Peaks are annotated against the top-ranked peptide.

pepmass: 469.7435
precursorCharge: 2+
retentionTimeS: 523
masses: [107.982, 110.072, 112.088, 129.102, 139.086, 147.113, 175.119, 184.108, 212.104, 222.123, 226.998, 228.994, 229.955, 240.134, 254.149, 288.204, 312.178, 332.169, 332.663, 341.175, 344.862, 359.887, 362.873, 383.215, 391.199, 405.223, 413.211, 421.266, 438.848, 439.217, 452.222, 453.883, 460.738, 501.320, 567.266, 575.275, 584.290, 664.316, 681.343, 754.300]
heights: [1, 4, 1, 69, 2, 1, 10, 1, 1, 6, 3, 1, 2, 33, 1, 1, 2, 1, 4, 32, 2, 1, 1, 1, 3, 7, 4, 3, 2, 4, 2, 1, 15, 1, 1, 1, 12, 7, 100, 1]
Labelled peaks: 175.119 y(1) +R, 312.178 y(2) +H, 383.215 y(3) +A, 584.290 y(5) +NS, 681.343 y(6) +P, 341.175 y(6) 2+, 405.223 y(7) 2+ +K, 567.266 y(5)-NH3, 664.316 y(6)-NH3, 332.169 y(6)-H2O 2+, 332.663 y(6)-NH3 2+, 240.134 b(2)-H2O, 460.738 precursor-H2O 2+, 184.108 internal PN-CO, 212.104 internal PN, 110.072 Imm-H, 112.088 Imm-R-NH3
Assignment: EKPNSAHR (confidence 0.99)
Chemical formula: C38H63N15O13
Calculated mass: 937.4730 Da
Mass error: -0.6 ppm
Explained intensity: 67%
Backbone bonds with an ion: 6 of 7
From protein: Protein diaphanous homolog 1 (DIAPH1, O60610)
Protein positions: 62-69
Precursor neutral mass: 937.472 Da

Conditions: The sample material stems from Homo sapiens. The sample: strain: HCC1143; material: cells; extract: HLA class I bound peptides (immunoprecipitation); method: Q Exactive. The experiment used HCD for fragmentation.